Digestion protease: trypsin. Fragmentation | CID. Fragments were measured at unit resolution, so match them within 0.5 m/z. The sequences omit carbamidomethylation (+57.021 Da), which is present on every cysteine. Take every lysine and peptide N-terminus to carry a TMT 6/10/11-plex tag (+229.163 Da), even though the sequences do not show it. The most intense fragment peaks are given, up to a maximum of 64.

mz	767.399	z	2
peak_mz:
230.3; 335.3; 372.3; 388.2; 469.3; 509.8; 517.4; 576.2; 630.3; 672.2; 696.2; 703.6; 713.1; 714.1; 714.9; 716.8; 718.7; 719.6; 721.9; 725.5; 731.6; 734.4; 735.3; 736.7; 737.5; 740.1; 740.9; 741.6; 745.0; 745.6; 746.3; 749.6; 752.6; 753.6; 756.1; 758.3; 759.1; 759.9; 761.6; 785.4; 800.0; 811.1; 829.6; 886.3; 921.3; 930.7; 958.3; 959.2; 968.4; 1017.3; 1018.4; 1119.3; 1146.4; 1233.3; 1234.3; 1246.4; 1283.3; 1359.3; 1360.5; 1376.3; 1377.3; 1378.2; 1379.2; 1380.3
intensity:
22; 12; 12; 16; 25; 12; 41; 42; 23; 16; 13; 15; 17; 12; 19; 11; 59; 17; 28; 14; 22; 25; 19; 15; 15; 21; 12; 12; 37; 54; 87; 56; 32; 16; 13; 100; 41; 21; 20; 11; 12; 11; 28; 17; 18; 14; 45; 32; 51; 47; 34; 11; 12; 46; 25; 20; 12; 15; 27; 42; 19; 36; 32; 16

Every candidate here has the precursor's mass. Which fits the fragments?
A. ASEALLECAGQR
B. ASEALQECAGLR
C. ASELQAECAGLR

C

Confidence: 99%
Matched peaks:
1017.3: y9+
1233.3: y11+
958.3: b7+
576.2: y5+
517.4: b3+
1018.4: y9+ isotope
959.2: b7+ isotope
1234.3: y11+ isotope
630.3: b4+
740.1: b5-H2O+
1246.4: b10+
886.3: y8-H2O+
388.2: b2+
1146.4: y10+